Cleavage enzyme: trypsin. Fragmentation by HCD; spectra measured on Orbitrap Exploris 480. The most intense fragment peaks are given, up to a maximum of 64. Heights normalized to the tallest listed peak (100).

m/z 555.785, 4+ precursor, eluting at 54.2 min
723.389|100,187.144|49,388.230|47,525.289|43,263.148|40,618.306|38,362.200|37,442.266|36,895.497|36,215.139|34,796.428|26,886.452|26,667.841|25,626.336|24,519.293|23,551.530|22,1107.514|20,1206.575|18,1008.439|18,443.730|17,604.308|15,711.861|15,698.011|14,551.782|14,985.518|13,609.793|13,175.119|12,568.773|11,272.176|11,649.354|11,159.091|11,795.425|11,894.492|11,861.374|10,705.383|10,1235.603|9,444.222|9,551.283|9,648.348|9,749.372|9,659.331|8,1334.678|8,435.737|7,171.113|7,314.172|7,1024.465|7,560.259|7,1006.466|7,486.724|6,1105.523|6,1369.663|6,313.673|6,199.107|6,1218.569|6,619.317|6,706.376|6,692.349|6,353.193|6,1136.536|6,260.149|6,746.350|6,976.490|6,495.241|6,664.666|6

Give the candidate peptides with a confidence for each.
KTEFRPDDFVVYPTHGVGR, confident, 99%

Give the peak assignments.
y1 at 175.119 | y4 at 388.230 | y5 at 525.289 | y5++ at 263.148 | y6 at 626.336 | y6++ at 313.673 | y7 at 723.389 | y7++ at 362.200 | y8 at 886.452 | y8++ at 443.730 | y9 at 985.518 | y18+++ at 698.011 | b8++ at 495.241 | b9 at 1136.536 | b9++ at 568.773 | b10 at 1235.603 | b10++ at 618.306 | b11 at 1334.678 | b11++ at 667.841 | b12++ at 749.372 | y7-H2O at 705.383 | y7-H2O++ at 353.193 | b8-NH3++ at 486.724 | b9-NH3++ at 560.259 | b10-NH3 at 1218.569 | b10-NH3++ at 609.793 | b11-NH3++ at 659.331 | precursor-H2O++++ at 551.283 | precursor-NH3++++ at 551.530 | int(PT-CO) at 171.113 | int(PT) at 199.107 | precursor-NH3++++ iso1 at 551.782